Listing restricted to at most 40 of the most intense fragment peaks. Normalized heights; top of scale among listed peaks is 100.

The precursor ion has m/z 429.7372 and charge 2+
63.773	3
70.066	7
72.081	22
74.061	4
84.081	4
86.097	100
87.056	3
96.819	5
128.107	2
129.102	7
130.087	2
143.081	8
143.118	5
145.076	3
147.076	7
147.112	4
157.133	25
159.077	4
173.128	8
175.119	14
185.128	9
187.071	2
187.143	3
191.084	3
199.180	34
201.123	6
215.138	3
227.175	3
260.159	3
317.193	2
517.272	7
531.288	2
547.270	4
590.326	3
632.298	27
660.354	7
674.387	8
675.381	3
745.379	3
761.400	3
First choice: LIDQVDR
Confidence in the match: 0.95
Next best: none found
Molecular formula: C36H63N11O13
Precursor error: -1.0 ppm
Matched intensity: 57%
Bonds covered: 4 of 6
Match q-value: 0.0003
Precursor neutral mass: 857.460 Da
Order taken from the database: Q4-D6
Matched peaks: {"imm(V)": 72.081, "imm(L/I)": 86.097, "y1": 175.119, "a2": 199.180, "b2": 227.175, "y4": 517.272, "y5": 632.298, "y6": 745.379}

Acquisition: Conditions of this sample: organism: Synechococcus; treatment: cyanophage infection. Proteins were subjected to digestion with trypsin. Fragmentation: HCD; instrument: Q Exactive.